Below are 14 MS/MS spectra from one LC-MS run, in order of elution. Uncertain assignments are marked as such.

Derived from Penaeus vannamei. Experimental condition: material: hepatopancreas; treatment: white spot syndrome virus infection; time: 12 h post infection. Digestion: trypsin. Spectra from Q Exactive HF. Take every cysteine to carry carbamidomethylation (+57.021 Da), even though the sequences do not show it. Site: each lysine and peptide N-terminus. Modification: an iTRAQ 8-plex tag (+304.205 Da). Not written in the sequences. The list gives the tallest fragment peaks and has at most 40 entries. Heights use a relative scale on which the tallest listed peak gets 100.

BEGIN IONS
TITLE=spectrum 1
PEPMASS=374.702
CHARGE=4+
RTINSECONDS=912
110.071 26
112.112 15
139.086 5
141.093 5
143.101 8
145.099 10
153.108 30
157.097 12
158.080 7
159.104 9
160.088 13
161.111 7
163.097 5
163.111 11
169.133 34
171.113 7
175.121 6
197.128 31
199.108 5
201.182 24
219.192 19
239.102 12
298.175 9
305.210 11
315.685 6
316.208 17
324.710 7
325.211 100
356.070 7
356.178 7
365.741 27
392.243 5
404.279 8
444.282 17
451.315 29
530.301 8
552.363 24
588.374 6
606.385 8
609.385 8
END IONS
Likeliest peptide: VVHNVDHSER [0.60]
Interpreted peaks: 110.071 is immonium H, 175.121 is y1, 305.210 is tag ion, 404.279 is b1

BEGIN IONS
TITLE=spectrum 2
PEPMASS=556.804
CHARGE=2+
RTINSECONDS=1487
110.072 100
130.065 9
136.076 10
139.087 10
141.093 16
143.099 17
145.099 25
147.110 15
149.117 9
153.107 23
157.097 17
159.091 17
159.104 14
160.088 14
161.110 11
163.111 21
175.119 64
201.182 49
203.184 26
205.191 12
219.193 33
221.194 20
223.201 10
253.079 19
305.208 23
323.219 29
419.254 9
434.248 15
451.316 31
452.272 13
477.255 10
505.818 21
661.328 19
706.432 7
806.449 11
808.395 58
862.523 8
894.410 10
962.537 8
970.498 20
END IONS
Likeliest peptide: FGVQSDR [0.90]
Chemical formula: C41[13C]7H77N14[15N]O15
Intensity explained: 12%
Bonds covered: 2 of 6
Interpreted peaks: 175.119 is y1, 452.272 is b1, 661.328 is y6, 806.449 is b5-NH3

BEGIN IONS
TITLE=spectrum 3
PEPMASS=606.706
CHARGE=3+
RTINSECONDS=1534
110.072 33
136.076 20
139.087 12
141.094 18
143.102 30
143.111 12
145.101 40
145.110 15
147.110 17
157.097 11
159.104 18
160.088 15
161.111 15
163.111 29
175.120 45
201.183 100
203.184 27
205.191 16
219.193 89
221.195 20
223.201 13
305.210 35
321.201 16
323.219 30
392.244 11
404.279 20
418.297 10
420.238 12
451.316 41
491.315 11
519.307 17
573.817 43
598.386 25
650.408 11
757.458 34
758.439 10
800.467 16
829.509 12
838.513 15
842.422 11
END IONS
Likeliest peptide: VDKESLSK [0.90]
Chemical formula: C59[13C]21H140N19[15N]3O24
Intensity explained: 10%
Bonds covered: 3 of 7
From protein: Golgin subfamily A member 4 (C7M84_001369, A0A3R7MLD2)
Interpreted peaks: 404.279 is b1, 451.316 is y1, 491.315 is a2, 519.307 is b2, 650.408 is y6++

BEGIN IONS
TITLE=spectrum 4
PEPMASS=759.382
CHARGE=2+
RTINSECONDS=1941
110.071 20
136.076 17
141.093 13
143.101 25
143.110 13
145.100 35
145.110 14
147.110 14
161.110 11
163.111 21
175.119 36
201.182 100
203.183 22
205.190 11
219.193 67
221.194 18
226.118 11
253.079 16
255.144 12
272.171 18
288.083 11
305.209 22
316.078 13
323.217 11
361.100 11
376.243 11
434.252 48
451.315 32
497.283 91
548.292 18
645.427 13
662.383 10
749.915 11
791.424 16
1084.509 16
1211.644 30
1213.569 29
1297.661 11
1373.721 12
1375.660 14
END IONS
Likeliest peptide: ESMELAYTNR [0.60]
Interpreted peaks: 136.076 is immonium Y, 175.119 is y1, 434.252 is b1, 1084.509 is y9

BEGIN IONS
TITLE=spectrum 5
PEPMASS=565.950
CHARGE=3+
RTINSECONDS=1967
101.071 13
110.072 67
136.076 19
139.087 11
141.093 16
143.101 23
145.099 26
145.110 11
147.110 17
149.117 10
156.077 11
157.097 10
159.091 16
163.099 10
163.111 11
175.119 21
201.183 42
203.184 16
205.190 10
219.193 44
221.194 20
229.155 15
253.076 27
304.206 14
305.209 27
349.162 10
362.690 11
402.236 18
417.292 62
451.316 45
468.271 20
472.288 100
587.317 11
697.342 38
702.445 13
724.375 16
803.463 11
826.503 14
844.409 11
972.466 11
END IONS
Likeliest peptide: YNDFQHDPLSR [0.99]
Chemical formula: C68[13C]7H110N21[15N]O23
Intensity explained: 38%
Bonds covered: 7 of 10
From protein: Phospholipase B-like (C7M84_006102, A0A3R7PL47)
Interpreted peaks: 101.071 is immonium Q, 110.072 is immonium H, 136.076 is immonium Y, 175.119 is y1, 362.690 is y6++, 468.271 is b1, 472.288 is y4, 587.317 is y5, 697.342 is b3, 724.375 is y6, 844.409 is b4, 972.466 is b5

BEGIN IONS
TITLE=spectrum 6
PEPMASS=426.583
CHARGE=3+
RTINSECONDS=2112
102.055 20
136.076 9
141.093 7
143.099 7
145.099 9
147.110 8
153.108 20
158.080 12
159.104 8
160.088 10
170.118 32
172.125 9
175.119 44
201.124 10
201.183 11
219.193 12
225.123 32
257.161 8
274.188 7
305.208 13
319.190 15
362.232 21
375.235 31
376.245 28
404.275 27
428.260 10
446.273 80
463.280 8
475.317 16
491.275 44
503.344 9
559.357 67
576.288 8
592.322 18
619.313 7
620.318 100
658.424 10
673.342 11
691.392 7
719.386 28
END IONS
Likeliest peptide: GEEVLATVR [0.99]
Chemical formula: C48[13C]7H96N15[15N]O18
Intensity explained: 61%
Bonds covered: 8 of 8
Interpreted peaks: 102.055 is immonium E, 175.119 is y1, 201.124 is TV internal, 257.161 is y2-NH3, 274.188 is y2, 362.232 is b1, 375.235 is y3, 428.260 is y4-H2O, 446.273 is y4, 463.280 is a2, 491.275 is b2, 559.357 is y5, 592.322 is a3, 620.318 is b3, 658.424 is y6, 691.392 is a4, 719.386 is b4

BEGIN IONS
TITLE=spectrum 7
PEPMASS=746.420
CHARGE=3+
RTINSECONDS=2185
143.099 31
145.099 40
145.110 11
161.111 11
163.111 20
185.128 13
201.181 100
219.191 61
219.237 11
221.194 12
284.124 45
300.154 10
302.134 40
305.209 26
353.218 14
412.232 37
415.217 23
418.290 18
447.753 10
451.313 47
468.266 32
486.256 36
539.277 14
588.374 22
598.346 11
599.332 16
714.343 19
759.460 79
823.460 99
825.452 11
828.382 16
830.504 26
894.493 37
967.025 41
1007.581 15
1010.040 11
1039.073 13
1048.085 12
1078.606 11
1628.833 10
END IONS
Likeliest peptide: YMDNIFKEHK [0.90]
Chemical formula: C81[13C]21H161N24[15N]3O26S
Intensity explained: 15%
Bonds covered: 5 of 9
Interpreted peaks: 305.209 is tag ion, 451.313 is y1, 468.266 is b1, 588.374 is y2, 714.343 is b3, 825.452 is b8++, 828.382 is b4

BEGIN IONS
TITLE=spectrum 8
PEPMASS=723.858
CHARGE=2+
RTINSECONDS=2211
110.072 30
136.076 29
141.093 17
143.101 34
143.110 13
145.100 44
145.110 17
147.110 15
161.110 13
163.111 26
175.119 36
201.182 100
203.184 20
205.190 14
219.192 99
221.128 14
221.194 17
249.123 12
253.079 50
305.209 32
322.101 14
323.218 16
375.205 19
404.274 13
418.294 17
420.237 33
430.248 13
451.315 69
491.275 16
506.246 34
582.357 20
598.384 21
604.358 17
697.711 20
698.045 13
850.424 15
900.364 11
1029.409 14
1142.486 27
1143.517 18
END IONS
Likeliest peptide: LEGEMYMNR [0.90]
Chemical formula: C54[13C]7H99N16[15N]O19S2
Intensity explained: 15%
Bonds covered: 4 of 8
From protein: Titin (C7M84_010820, A0A3R7NZ48)
Interpreted peaks: 136.076 is immonium Y, 175.119 is y1, 305.209 is tag ion, 418.294 is b1, 604.358 is b3, 900.364 is y7, 1029.409 is y8

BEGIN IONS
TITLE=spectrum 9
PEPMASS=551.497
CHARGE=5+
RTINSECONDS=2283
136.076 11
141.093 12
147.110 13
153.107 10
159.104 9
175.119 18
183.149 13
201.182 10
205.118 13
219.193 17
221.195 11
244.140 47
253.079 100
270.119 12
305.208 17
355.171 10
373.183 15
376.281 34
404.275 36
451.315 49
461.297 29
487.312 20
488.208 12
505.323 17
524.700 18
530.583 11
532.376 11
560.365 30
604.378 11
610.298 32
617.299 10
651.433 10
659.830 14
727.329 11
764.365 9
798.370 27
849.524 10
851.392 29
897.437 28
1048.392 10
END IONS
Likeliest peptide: DIHGESFEVVDQSAQGVTVK [0.60]
Interpreted peaks: 451.315 is y1, 505.323 is a2, 532.376 is y2-H2O, 610.298 is b8++, 651.433 is y3, 659.830 is b9++

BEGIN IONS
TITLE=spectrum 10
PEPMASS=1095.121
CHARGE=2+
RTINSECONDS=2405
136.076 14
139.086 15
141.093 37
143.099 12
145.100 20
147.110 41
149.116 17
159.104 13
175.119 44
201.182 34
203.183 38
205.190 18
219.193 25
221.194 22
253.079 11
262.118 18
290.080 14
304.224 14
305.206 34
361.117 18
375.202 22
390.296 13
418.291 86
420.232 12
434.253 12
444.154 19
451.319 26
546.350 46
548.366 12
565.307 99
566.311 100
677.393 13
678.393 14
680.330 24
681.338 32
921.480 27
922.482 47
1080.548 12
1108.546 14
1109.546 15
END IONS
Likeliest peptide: EQHLEGEVISVVNK [0.60]; or PRPHRLCLRQPLGER [0.15]
Interpreted peaks, taking the likeliest candidate: 434.253 is b1, 451.319 is y1, 1109.546 is b7-H2O

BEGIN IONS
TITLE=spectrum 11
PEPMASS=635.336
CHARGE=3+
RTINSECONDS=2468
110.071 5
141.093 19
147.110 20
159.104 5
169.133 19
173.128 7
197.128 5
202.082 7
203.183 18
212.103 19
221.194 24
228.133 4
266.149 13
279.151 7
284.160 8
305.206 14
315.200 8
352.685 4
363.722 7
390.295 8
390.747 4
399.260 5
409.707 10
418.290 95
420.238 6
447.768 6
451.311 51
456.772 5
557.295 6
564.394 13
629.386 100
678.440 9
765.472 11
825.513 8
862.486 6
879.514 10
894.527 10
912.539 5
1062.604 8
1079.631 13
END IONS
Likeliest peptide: DHFNINLEDEVVR [0.90]
Chemical formula: C76[13C]7H130N23[15N]O27
Intensity explained: 6%
Bonds covered: 4 of 12
From protein: NAD(P) transhydrogenase, mitochondrial (C7M84_023455, A0A3R7QM12)
Interpreted peaks: 110.071 is immonium H, 279.151 is b2++, 352.685 is b3++, 409.707 is b4++, 420.238 is b1, 557.295 is b2

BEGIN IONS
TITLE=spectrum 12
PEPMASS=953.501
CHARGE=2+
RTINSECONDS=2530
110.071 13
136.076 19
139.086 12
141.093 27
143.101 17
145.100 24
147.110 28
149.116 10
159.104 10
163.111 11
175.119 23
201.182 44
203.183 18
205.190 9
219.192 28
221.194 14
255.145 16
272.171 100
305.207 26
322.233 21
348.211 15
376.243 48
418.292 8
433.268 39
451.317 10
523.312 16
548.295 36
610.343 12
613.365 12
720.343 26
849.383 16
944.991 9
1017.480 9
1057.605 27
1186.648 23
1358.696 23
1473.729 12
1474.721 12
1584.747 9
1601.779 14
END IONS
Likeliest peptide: QDGDEPAYILVEPR [0.99]
Chemical formula: C77[13C]7H132N21[15N]O28
Intensity explained: 48%
Bonds covered: 8 of 13
From protein: Putative sulfate transporter (C7M84_010388, A0A423T4G5)
Interpreted peaks: 136.076 is immonium Y, 175.119 is y1, 255.145 is y2-NH3, 272.171 is y2, 433.268 is b1, 548.295 is b2, 613.365 is y5, 720.343 is b4, 849.383 is b5, 944.991 is prec-NH3++, 1017.480 is b7, 1057.605 is y9, 1186.648 is y10, 1358.696 is y12, 1473.729 is y13, 1474.721 is y13 M+1

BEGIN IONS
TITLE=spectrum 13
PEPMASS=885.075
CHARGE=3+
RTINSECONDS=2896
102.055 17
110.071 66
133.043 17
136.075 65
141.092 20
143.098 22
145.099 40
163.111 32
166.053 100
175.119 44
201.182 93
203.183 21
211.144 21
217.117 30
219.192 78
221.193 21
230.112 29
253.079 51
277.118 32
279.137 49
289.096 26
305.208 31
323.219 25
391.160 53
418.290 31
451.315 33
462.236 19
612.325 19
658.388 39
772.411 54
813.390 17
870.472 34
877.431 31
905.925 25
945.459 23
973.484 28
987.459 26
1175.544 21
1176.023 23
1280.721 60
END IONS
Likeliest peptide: SGYFADEAETIHQGYICQLM[Oxidation] [0.90]
Chemical formula: C109[13C]7H173N28[15N]O38S2
Intensity explained: 30%
Bonds covered: 7 of 19
From protein: C-type lectin domain-containing protein (C7M84_018752, A0A423SGI0)
Interpreted peaks: 102.055 is immonium E, 110.071 is immonium H, 133.043 is immonium C(cam), 136.075 is immonium Y, 166.053 is y1, 279.137 is y2, 462.236 is QGYI internal, 612.325 is b3, 813.390 is b12++, 905.925 is b14++, 945.459 is b6, 987.459 is b15++

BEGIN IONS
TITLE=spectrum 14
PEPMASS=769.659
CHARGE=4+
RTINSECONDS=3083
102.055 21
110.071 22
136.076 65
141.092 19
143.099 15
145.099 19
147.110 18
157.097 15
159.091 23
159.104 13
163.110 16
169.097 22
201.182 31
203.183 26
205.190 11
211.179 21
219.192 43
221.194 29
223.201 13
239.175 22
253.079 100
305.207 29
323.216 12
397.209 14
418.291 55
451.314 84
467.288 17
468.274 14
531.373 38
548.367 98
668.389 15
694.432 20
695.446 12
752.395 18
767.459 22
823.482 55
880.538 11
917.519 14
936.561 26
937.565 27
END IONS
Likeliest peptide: YLSVLTETTTCNEGTVVHSLDK [0.60]
Interpreted peaks: 102.055 is immonium E, 110.071 is immonium H, 136.076 is immonium Y, 451.314 is y1, 468.274 is b1, 668.389 is b3, 767.459 is b4, 880.538 is b5